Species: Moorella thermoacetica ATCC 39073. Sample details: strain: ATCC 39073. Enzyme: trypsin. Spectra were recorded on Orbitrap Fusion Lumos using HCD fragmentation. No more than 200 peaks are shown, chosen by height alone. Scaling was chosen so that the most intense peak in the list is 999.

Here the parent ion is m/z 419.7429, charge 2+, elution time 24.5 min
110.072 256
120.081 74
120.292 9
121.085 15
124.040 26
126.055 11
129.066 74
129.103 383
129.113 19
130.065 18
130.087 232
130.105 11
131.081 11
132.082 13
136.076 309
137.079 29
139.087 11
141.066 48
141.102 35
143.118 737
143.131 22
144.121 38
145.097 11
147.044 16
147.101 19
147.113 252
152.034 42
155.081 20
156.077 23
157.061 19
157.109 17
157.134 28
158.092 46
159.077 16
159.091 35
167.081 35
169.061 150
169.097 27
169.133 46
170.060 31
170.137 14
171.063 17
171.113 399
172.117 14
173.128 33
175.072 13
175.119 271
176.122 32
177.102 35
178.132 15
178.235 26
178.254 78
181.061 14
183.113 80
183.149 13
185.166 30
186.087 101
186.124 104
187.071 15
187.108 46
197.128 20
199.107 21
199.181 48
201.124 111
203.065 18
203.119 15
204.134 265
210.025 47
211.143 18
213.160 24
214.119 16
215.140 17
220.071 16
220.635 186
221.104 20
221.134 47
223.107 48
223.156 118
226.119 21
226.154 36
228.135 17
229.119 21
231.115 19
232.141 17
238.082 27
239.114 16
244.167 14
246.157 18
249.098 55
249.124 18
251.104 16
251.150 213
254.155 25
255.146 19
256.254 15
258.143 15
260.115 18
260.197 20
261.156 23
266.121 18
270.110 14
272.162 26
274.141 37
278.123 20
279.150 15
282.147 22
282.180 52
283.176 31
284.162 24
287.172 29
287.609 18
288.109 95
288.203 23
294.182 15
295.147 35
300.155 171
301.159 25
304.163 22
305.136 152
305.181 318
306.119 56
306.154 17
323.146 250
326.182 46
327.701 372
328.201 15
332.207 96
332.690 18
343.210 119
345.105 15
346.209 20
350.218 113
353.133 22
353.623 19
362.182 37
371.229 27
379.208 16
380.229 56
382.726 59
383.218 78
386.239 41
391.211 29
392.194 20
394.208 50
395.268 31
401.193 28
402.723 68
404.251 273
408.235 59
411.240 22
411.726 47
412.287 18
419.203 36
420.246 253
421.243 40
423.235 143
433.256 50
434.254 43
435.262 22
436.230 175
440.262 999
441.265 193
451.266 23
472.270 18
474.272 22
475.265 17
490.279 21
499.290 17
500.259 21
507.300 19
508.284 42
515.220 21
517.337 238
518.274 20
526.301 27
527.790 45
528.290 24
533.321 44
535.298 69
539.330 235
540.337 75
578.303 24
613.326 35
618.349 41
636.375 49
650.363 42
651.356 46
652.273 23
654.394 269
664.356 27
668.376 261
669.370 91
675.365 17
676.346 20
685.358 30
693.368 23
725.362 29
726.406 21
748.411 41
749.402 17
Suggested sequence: GLEVPPAR
Assignment confidence: very high
Close rivals: none close
Modified residues: none; Calculated monoisotopic mass: 837.4709 Da; Precursor mass error: +0.5 ppm; Matched intensity: 31%; Cleavages seen: 6 of 7; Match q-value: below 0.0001
Fragment matches: y4 at 440.262, a2 at 143.118, b2 at 171.113, y1 at 175.119, y6 at 668.376, y5 at 539.330, y4 13C at 441.265, y4^2 at 220.635, b3 at 300.155, y4-NH3 at 423.235, y3 at 343.210, y5 13C at 540.337, y4^2 13C at 221.134, y3-NH3 at 326.182, y1-NH3 at 158.092, y6-H2O at 650.363, a2 13C at 144.121, y1 13C at 176.122, a3 at 272.162, b3 13C at 301.159, b3-H2O at 282.147, imm. R at 129.113, y2 at 246.157, y1-H2O at 157.109, int. VPP at 294.182, b2 13C at 172.117